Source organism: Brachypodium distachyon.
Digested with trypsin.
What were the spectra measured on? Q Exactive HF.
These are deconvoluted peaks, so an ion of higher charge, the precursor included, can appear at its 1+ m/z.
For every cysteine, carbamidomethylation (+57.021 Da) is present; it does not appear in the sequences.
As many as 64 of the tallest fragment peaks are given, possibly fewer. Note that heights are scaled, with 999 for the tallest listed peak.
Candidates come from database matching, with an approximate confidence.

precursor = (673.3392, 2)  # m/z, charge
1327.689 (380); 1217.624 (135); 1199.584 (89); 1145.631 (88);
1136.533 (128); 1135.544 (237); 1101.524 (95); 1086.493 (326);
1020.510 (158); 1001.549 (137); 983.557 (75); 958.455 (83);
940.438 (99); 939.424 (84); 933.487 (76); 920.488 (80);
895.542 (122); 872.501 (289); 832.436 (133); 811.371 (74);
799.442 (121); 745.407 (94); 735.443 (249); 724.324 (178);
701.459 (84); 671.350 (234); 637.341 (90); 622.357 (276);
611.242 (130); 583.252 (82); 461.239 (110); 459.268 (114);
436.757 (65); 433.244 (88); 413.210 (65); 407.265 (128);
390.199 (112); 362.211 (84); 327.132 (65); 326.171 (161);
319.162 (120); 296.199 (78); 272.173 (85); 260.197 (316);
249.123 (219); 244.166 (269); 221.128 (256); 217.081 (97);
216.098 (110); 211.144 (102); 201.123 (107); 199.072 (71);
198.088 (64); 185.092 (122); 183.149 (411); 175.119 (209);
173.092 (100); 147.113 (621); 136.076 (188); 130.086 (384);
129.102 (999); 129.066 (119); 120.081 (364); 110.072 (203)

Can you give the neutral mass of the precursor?
1344.664 Da, i.e. (m/z − 1.00728) × 2.

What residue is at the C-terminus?
Lysine, written K.

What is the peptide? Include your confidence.
#1 GASEEHLSQFLK	99%

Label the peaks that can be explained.
147.113 -> y(1) +K; 260.197 -> y(2) +L; 407.265 -> y(3) +F; 622.357 -> y(5) +SQ; 735.443 -> y(6) +L; 872.501 -> y(7) +H; 436.757 -> y(7)++; 1001.549 -> y(8) +E; 1217.624 -> y(10) +SE; 129.066 -> b(2) +GA; 216.098 -> b(3) +S; 611.242 -> b(6) +EEH; 724.324 -> b(7) +L; 811.371 -> b(8) +S; 939.424 -> b(9) +Q; 1086.493 -> b(10) +F; 1199.584 -> b(11) +L; 129.102 -> y(1)-H2O; 130.086 -> y(1)-NH3; 198.088 -> b(3)-H2O; 327.132 -> b(4)-H2O; 583.252 -> a(6); 110.072 -> immonium H; 120.081 -> immonium F

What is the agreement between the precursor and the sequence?
Calc. m/z 673.3410, error -2.6 ppm.

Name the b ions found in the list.
b2, b3, b6, b7, b8, b9, b10 and b11.